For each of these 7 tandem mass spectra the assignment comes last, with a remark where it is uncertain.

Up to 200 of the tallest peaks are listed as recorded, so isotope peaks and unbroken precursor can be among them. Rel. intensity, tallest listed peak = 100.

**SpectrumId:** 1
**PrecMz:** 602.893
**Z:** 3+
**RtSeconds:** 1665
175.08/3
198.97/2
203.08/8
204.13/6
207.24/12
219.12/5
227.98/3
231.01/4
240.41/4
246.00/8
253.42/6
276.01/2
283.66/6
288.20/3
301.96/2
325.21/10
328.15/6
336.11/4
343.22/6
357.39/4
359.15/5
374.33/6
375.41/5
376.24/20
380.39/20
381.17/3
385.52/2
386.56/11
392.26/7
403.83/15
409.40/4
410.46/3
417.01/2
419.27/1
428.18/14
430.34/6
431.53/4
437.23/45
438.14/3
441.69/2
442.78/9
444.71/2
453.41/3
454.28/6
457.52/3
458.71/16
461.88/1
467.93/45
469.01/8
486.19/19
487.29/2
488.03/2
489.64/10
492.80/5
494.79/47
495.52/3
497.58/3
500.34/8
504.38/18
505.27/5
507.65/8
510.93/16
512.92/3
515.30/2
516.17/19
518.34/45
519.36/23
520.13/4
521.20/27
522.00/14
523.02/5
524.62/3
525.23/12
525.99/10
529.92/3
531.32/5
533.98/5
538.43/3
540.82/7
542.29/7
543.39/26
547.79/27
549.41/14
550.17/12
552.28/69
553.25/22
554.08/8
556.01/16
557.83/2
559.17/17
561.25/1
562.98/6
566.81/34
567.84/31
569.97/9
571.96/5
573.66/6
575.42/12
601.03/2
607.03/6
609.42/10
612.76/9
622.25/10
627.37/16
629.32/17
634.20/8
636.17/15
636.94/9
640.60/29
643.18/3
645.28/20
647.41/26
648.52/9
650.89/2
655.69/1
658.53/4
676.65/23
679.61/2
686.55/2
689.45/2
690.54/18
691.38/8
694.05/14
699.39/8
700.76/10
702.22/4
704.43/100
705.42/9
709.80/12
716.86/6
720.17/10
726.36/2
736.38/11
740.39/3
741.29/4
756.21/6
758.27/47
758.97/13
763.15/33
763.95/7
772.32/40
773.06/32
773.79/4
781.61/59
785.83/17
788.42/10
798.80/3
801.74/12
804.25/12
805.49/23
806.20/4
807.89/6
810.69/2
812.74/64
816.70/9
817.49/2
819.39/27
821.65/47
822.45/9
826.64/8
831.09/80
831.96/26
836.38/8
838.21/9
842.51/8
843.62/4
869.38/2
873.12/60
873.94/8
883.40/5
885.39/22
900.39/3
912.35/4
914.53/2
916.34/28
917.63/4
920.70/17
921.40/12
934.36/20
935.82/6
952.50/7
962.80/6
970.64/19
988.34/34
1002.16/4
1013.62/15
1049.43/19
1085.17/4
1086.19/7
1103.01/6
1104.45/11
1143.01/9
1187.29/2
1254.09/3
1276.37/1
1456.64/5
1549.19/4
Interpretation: SC(+57.02)HDEEDDDGEEE(+14.02)VK
Match probability: 0.65
Alternative assignments: SC(+57.02)HDEEDDDGEE(+14.02)EVK (confidence 0.15); SC(+57.02)HDEEDDDGE(+14.02)EEVK (confidence 0.05)
The peaks do not settle the modification site.
Protein match: Ryanodine receptor 2 (Ryr2, E9Q401) | Residues: 3697-3711 | Species: Mus musculus
Peak identities for the leading candidate: 704.43 y_6, 831.09 b_14^2, 552.28 b_9^2, 781.61 b_13^2, 494.79 b_8^2, 758.27 b_6, 467.93 y_8^2, 437.23 b_7^2, 518.34 y_4, 772.32 b_13-H2O^2, 988.34 b_8, 819.39 y_7, 543.39 b_9-H2O^2, 647.41 y_5, 645.28 b_11^2 or y_11-H2O^2, 934.36 y_8, 1049.43 y_9, 629.32 b_5 or y_5-H2O, 428.18 b_7-H2O^2, 525.23 y_9^2, 709.80 b_12^2, 700.76 b_12-H2O^2, 648.52 y_5+i, 705.42 y_6+i

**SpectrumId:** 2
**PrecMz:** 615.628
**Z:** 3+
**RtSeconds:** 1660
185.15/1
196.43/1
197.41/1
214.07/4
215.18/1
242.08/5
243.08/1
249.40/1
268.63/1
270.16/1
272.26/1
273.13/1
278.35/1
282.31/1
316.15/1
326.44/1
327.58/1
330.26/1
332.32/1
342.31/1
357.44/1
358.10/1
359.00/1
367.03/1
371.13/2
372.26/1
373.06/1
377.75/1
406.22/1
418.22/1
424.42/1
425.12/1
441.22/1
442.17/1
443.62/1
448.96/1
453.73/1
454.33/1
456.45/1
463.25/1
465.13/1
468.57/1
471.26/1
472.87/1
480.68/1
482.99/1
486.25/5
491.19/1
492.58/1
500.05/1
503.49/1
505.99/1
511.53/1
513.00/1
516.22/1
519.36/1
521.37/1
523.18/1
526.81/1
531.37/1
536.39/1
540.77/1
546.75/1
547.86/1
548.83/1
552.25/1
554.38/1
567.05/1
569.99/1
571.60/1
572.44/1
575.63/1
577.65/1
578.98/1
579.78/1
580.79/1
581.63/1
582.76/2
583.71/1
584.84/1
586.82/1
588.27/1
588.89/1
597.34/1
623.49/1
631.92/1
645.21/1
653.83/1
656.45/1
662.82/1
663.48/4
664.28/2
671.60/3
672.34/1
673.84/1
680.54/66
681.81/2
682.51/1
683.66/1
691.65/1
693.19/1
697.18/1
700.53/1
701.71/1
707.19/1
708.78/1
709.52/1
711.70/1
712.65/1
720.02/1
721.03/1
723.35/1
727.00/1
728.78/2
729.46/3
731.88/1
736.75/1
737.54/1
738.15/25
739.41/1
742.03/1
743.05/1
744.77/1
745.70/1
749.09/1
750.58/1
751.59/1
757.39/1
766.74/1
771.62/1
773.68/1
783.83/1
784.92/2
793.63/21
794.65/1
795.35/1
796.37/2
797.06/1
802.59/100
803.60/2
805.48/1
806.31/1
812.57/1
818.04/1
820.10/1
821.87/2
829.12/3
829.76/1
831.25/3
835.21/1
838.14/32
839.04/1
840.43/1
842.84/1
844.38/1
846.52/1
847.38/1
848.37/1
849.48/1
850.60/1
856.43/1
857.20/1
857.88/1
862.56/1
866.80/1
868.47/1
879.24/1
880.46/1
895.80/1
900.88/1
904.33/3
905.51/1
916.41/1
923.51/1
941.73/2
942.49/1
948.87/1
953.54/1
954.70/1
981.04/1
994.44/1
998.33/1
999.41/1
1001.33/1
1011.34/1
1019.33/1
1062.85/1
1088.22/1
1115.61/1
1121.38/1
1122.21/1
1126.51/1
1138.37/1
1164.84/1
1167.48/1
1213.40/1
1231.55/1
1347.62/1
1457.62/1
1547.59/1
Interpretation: (+57.02)-IAEDPSRDGPSPTSGSSK
Match probability: 0.35
Peak identities: 802.59 y_16^2, 680.54 y_14^2, 838.14 y_17^2, 738.15 y_15^2, 793.63 y_16-H2O^2, 242.08 b_2, 486.25 b_4, 663.48 y_7, 214.07 a_2, 904.33 y_10, 371.13 b_3, 681.81 b_13-H2O^2, 905.51 y_10+i, 372.26 b_3+i

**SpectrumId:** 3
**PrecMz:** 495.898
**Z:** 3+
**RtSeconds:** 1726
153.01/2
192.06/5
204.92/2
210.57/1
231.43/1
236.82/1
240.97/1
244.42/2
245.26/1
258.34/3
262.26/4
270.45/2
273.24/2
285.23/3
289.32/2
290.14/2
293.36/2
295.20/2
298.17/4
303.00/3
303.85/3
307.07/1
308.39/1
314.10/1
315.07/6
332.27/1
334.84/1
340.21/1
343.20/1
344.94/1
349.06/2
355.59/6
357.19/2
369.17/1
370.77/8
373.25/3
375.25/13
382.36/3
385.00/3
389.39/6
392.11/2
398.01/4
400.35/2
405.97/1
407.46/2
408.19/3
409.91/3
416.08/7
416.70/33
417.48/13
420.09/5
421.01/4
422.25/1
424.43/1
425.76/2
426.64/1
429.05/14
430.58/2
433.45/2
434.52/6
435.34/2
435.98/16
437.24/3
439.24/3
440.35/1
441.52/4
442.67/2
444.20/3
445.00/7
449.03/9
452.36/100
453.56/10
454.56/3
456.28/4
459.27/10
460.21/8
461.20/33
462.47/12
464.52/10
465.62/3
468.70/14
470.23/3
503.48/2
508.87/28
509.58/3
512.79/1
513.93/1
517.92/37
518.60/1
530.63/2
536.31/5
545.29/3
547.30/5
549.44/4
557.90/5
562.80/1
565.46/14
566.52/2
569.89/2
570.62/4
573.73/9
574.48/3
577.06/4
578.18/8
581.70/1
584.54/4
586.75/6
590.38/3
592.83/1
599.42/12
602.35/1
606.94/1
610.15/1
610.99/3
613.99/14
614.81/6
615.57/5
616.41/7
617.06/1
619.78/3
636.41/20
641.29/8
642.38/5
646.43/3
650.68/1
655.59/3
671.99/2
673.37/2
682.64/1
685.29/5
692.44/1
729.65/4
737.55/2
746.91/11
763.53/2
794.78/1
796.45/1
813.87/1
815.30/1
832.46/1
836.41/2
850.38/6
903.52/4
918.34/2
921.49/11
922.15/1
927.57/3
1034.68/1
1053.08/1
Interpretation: (+57.02)-TREGDSM(+15.99)ALYNR
Match probability: 0.50
Alternative assignments: TRE(+57.02)GDSM(+15.99)ALYNR (confidence 0.10); TREGD(+57.02)SM(+15.99)ALYNR (confidence 0.10)
The peaks do not settle the modification site.
Peak identities for the leading candidate: 452.36 y_3, 517.92 b_9^2, 461.20 b_8^2, 416.70 b_7-H2O^2, 508.87 b_9-H2O^2, 636.41 y_5, 435.98 y_7^2, 565.46 y_4, 599.42 b_10^2 or b_5-NH3, 921.49 b_8, 616.41 b_5, 850.38 b_7, 444.20 b_3, 566.52 y_4+i

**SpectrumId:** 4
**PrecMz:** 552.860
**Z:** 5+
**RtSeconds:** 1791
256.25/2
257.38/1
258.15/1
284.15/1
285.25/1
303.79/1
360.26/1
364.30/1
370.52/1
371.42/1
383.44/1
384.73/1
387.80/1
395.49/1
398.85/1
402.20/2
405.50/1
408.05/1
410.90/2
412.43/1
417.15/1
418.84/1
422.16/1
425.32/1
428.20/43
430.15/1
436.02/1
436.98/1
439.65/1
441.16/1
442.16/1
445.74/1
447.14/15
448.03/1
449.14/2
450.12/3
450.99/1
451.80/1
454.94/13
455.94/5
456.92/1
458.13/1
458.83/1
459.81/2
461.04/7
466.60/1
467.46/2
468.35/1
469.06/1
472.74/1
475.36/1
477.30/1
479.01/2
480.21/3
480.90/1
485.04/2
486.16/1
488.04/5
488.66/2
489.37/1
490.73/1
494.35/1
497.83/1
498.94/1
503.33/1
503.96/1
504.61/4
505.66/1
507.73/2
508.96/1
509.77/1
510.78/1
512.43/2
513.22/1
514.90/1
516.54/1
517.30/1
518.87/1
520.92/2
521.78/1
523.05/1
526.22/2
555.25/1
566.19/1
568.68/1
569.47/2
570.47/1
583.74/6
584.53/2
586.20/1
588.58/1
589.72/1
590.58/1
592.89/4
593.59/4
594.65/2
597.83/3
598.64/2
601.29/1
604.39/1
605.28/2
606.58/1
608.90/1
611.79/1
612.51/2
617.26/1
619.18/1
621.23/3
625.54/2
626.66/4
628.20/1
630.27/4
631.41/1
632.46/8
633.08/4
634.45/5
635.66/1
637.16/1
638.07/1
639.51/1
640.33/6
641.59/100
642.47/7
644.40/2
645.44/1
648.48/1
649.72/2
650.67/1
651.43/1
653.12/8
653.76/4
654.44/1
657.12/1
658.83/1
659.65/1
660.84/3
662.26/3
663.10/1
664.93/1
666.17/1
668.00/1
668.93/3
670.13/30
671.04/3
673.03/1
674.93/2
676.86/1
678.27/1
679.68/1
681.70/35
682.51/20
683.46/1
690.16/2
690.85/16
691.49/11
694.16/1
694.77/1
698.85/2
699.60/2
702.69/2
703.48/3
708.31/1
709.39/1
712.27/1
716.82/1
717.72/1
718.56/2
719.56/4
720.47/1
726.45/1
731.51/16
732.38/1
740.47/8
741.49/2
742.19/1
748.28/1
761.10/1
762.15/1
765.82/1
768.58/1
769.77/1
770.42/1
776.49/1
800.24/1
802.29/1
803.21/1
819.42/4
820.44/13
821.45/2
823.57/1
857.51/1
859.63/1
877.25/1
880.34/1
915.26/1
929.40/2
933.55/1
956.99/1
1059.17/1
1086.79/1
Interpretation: (+57.02)-LLHGHM(+15.99)DEC(+57.02)LTVPSGEHGEEQRR
Match probability: 0.20
Alternative assignments: LLH(+57.02)GHM(+15.99)DEC(+57.02)LTVPSGEHGEEQRR (confidence 0.20); LLHGH(+57.02)M(+15.99)DEC(+57.02)LTVPSGEHGEEQRR (confidence 0.15); LLHGHM(+15.99)DE(+57.02)C(+57.02)LTVPSGEHGEEQRR (confidence 0.10)
The peaks do not settle the modification site.
Peak identities for the leading candidate: 641.59 y_11^2, 428.20 y_11^3, 681.70 b_11-H2O^2 or y_12-H2O^2, 690.85 y_12^2 or b_11^2, 731.51 b_12-H2O^2, 454.94 y_12-H2O^3 or b_11-H2O^3, 820.44 y_21-H2O^3, 740.47 b_12^2, 256.25 a_2

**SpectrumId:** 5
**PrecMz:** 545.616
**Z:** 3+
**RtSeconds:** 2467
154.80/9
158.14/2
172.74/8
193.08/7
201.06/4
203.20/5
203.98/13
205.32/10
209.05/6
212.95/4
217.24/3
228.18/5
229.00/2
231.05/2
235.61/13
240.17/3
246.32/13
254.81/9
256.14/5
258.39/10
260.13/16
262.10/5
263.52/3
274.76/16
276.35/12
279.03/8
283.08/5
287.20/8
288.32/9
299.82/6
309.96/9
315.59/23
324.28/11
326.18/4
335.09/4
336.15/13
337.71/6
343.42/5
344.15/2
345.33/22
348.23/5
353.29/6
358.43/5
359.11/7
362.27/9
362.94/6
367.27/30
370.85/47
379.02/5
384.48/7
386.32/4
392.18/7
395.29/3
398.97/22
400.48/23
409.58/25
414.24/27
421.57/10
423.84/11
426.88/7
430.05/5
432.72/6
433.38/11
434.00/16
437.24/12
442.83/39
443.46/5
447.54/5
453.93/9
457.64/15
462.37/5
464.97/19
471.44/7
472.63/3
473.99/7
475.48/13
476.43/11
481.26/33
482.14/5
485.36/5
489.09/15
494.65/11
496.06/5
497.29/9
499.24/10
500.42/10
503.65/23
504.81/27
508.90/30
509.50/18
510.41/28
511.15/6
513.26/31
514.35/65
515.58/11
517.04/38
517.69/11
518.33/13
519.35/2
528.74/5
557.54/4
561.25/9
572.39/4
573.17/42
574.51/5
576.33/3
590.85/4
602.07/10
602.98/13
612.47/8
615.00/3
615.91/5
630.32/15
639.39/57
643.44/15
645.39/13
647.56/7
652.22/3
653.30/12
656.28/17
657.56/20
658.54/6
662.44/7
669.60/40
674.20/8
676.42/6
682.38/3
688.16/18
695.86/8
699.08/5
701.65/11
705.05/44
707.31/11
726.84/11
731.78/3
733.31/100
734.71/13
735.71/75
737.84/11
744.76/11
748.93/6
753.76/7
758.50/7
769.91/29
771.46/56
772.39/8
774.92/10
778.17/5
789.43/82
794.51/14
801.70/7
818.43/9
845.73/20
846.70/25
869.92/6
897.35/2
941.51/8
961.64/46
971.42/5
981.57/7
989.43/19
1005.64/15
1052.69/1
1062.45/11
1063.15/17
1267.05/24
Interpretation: (+57.02)-GFKDLDLDTPSIEK
Match probability: 0.30
Alternative assignments: GFKDLD(+57.02)LDTPSIEK (confidence 0.20); GFKD(+57.02)LDLDTPSIEK (confidence 0.15); GFK(+57.02)DLDLDTPSIEK (confidence 0.10)
The peaks do not settle the modification site.
Peak identities for the leading candidate: 733.31 b_6, 789.43 y_7, 961.64 b_8, 573.17 y_5, 481.26 b_8^2, 367.27 b_6^2, 509.50 y_9^2, 276.35 y_2, 423.84 b_7^2, 1062.45 b_9, 309.96 b_5^2, 362.27 a_3, 262.10 b_2, 395.29 y_7^2

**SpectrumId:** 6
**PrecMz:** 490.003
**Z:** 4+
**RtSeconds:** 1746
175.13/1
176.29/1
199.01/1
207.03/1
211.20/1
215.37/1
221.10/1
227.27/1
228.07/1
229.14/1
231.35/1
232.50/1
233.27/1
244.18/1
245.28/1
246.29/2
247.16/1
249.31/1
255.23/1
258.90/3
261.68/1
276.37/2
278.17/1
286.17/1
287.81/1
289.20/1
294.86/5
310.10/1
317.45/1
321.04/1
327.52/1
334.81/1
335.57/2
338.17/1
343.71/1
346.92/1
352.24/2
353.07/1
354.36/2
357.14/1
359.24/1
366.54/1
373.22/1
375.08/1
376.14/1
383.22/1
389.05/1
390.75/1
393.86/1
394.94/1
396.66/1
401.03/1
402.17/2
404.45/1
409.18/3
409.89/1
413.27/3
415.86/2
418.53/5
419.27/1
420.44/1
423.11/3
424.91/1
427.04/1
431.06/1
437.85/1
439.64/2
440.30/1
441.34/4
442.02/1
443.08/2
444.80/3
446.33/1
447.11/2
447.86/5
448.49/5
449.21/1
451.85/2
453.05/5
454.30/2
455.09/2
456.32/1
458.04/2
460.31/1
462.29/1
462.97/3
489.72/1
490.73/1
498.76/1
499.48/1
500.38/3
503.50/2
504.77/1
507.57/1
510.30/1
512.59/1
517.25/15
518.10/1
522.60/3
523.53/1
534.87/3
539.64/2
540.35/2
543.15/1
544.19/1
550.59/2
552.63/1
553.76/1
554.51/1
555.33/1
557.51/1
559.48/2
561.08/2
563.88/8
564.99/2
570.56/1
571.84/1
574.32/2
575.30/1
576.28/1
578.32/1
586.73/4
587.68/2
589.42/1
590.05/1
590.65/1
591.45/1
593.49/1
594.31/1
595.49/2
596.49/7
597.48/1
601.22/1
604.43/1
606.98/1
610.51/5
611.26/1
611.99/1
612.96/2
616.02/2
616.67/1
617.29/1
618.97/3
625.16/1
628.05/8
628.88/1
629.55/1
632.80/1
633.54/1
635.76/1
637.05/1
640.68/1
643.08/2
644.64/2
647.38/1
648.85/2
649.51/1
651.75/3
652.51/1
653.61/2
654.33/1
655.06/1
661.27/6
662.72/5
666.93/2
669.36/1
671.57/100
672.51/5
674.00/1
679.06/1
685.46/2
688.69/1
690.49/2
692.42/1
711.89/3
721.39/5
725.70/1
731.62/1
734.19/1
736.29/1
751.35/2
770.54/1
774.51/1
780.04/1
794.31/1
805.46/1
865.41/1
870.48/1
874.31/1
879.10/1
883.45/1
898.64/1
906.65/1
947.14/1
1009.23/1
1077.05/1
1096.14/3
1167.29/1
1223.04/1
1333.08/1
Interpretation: KAAM(+15.99)VVSEEDH(+57.02)LKAEAR
Match probability: 0.45
Alternative assignments: KAAM(+15.99)VVSE(+57.02)EDHLKAEAR (confidence 0.15); KAAM(+15.99)VVSEEDHLKAE(+57.02)AR (confidence 0.05)
The peaks do not settle the modification site.
Peak identities for the leading candidate: 671.57 y_11^2, 517.25 b_5, 628.05 y_10^2, 441.34 y_7^2, 574.32 y_5, 518.10 b_5+i, 575.30 y_5+i

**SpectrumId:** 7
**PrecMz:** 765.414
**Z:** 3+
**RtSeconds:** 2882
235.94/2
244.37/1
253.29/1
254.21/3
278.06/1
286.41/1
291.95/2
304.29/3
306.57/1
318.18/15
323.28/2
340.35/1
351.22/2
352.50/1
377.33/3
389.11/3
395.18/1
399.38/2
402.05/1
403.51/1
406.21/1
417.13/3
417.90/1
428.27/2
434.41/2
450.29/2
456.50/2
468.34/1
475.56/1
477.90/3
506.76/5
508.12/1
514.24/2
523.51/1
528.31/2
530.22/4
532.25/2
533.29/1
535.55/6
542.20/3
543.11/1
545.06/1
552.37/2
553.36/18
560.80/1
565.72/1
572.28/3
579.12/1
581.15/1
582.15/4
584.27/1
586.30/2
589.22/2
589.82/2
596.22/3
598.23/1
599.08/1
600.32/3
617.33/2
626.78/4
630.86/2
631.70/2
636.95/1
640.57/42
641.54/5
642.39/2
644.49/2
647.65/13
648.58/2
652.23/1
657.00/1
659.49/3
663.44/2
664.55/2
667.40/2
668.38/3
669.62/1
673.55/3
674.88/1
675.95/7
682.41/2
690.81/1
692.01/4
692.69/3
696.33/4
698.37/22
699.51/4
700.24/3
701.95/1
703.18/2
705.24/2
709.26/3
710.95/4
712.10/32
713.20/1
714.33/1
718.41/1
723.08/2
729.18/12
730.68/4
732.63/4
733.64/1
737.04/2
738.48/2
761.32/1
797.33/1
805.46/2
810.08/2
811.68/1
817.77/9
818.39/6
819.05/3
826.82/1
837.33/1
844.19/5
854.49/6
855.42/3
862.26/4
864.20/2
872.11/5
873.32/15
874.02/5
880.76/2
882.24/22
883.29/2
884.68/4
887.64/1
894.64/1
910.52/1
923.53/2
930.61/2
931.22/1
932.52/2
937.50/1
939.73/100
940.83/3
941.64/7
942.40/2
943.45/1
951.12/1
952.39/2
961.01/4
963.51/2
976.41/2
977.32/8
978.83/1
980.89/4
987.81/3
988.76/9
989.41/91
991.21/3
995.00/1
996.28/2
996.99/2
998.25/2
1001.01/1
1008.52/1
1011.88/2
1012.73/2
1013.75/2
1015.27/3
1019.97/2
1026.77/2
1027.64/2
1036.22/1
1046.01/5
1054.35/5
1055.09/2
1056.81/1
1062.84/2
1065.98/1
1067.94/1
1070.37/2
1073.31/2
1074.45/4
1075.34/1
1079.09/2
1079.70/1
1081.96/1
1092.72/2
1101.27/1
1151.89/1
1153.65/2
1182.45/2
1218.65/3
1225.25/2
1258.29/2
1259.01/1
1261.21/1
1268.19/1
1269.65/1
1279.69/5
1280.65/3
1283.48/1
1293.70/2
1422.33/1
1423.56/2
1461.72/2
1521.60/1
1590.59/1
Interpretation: unknown

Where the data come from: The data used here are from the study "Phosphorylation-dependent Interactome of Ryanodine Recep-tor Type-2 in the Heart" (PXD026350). The sample under study is from Mus musculus. Conditions of this sample: material: heart ventricle lysate. Protease used: trypsin. Acquisition: CID on LTQ Orbitrap Discovery. Fragments were measured at unit resolution, so match them within 0.5 m/z.